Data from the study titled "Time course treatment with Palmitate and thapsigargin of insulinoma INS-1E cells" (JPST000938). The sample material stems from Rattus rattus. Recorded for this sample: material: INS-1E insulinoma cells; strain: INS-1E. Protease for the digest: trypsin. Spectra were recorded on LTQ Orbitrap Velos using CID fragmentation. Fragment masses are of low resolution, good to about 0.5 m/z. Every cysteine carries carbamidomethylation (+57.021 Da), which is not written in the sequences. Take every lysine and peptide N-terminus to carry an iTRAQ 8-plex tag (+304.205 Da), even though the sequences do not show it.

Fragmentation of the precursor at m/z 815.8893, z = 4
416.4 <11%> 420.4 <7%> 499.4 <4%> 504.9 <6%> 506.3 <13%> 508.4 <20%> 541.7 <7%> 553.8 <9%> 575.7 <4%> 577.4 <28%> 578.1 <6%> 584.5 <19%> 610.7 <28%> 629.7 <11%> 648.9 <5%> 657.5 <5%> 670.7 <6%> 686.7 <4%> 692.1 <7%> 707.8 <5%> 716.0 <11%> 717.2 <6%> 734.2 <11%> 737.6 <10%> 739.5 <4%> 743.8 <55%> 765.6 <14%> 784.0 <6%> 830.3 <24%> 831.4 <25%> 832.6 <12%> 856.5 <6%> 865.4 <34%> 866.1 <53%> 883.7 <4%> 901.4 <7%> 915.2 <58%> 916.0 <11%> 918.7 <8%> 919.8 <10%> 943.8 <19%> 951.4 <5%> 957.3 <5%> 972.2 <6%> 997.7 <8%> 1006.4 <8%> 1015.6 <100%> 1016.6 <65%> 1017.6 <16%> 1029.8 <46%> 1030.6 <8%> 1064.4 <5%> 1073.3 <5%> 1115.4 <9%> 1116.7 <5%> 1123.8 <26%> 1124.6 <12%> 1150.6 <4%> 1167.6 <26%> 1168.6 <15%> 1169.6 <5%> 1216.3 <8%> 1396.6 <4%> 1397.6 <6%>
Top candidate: DM[Oxidation]PHPLAGSSSEEAVGGDSTPSPDLLM[Oxidation]AR, 0.99
Modifications: oxidation on M2 and oxidation on M27 | Formula: C128[13C]7H218N37[15N]O51S2 | Mass error: +0.0 ppm | Intensity explained: 53% | Neutral mass: 3259.528 Da
Peak annotations: y7++ = 416.4, b1+ = 420.4, y4+ = 506.3, y9++ = 508.4, b10++ = 657.5, y6+ = 734.2, b12++ = 765.6, b13++ = 830.3, y7+ = 831.4, y7+ isotope = 832.6, b14-H2O++ = 856.5, b14++ = 865.4, y8-NH3+ = 901.4, b15++ = 915.2, y8+ = 918.7, b16++ = 943.8, b17++ = 972.2, y9-H2O+ = 997.7, y9+ = 1015.6, y9+ isotope = 1016.6, b18++ = 1029.8, b19++ = 1073.3, b20++ = 1123.8